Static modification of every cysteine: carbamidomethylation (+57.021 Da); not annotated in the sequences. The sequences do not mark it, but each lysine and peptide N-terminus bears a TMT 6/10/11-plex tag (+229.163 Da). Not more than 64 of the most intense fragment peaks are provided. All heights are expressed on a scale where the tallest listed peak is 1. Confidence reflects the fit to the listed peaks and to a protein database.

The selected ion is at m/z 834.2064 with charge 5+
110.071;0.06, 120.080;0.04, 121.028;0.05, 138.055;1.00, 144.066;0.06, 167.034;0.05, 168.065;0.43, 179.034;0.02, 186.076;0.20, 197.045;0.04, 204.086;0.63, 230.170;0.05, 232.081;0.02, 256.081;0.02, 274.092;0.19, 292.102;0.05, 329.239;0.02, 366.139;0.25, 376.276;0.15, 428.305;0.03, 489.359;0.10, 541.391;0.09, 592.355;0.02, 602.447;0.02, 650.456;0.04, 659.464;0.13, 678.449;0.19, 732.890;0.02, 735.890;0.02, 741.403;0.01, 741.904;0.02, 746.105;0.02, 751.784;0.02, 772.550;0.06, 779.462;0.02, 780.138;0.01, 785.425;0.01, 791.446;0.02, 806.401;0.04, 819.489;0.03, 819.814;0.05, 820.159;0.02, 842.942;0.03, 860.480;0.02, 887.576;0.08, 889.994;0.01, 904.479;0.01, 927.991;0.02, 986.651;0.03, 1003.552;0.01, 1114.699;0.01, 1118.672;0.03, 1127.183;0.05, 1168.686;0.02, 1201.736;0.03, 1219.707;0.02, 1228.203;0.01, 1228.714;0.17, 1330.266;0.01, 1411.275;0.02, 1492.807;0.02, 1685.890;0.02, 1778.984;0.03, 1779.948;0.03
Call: VVLHPN[+1913.6770]YSQVDIGLIK
Confidence in the match: probable
Calculated mass: 4166.0069 Da | Precursor error: -2.7 ppm | Bond coverage: 13 of 15 | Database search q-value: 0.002 | Protein: Haptoglobin (HP, P00738) | Protein positions: 236-251 | Precursor neutral mass: 4165.996 Da | Residues the ladder does not order: P5-Y7
Peaks accounted for:
110.071;0.06 Imm-H, 120.080;0.04 unknown, 121.028;0.05 unknown, 138.055;1.00 HexNAc fragment oxonium, 144.066;0.06 HexNAc fragment oxonium, 167.034;0.05 unknown, 168.065;0.43 HexNAc-2H2O oxonium, 179.034;0.02 unknown, 186.076;0.20 HexNAc-H2O oxonium, 197.045;0.04 unknown, 204.086;0.63 HexNAc oxonium, 230.170;0.05 tag ion, 232.081;0.02 unknown, 256.081;0.02 unknown, 274.092;0.19 NeuAc-H2O oxonium, 292.102;0.05 NeuAc oxonium, 329.239;0.02 b1, 366.139;0.25 HexHexNAc oxonium, 376.276;0.15 y1, 428.305;0.03 b2, 489.359;0.10 y2, 541.391;0.09 b3, 592.355;0.02 unknown, 602.447;0.02 y3, 650.456;0.04 a4, 659.464;0.13 y4, 678.449;0.19 b4, 732.890;0.02 b11-17^2, 735.890;0.02 unknown, 741.403;0.01 b11^2, 741.904;0.02 b11^2 isotope, 746.105;0.02 unknown, 751.784;0.02 Y0^3, 772.550;0.06 y5, 779.462;0.02 unknown, 780.138;0.01 unknown, 785.425;0.01 unknown, 791.446;0.02 unknown, 806.401;0.04 unknown, 819.489;0.03 unknown, 819.814;0.05 unknown, 820.159;0.02 unknown, 842.942;0.03 unknown, 860.480;0.02 unknown, 887.576;0.08 y6, 889.994;0.01 unknown, 904.479;0.01 unknown, 927.991;0.02 unknown, 986.651;0.03 y7, 1003.552;0.01 unknown, 1114.699;0.01 y8, 1118.672;0.03 unknown, 1127.183;0.05 unknown, 1168.686;0.02 unknown, 1201.736;0.03 y9, 1219.707;0.02 unknown, 1228.203;0.01 unknown, 1228.714;0.17 Y1^2, 1330.266;0.01 unknown, 1411.275;0.02 Y3^2, 1492.807;0.02 unknown, 1685.890;0.02 unknown, 1778.984;0.03 unknown, 1779.948;0.03 unknown

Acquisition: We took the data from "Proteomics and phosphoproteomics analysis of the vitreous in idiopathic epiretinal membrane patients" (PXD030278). Derived from Homo sapiens. Experimental condition: material: vitreous humor. Proteolysis was carried out with trypsin. Fragmentation by HCD; spectra measured on Orbitrap Exploris 480.